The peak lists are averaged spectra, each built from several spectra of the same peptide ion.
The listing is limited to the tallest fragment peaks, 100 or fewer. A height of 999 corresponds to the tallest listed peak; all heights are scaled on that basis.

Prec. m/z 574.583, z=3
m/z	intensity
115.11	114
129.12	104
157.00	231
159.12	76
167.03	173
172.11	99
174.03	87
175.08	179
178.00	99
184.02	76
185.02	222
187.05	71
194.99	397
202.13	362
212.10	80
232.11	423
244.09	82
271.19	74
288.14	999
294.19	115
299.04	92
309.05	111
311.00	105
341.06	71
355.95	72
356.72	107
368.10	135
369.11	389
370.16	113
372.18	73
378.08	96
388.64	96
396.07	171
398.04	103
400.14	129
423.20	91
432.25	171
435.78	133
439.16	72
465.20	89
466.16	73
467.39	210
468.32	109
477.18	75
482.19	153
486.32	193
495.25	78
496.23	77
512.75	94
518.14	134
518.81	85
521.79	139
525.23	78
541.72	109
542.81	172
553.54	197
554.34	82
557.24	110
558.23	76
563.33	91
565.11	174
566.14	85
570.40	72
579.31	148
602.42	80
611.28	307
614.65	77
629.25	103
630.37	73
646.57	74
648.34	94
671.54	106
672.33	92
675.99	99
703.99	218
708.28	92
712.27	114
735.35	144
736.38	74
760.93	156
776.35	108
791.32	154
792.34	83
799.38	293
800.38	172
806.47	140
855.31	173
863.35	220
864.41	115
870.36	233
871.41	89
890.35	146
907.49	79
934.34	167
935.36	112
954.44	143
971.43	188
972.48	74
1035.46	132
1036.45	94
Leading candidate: SNNGGADATASM[+15.9949]M[+15.9949]LHGR
Posterior probability: 99%
PTMs: oxidation on M12 and oxidation on M13
Elemental formula: C65H108N24O27S2
Residues the ladder does not order: S1-N2, G5-A8
Fragment matches:
175.08 → y1
232.11 → y2
369.11 → y3
482.19 → y4
629.25 → y5
776.35 → y6
863.35 → y7
934.34 → y8
1035.46 → y9
518.14 → y9^2
703.99 → y14^2
760.93 → y15^2
202.13 → b2
187.05 → b4^2
184.02 → b2-H2O
299.04 → b3-NH3
174.03 → a2
288.14 → a3
185.02 → b2-NH3 or y3^2
611.28 → y11^2 or y5-H2O
370.16 → y3 M+1
864.41 → y7 M+1
935.36 → y8 M+1
1036.45 → y9 M+1

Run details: Sample from Zea mays. Fragmentation technique: HCD. Fragment m/z values are accurate only to about 0.5.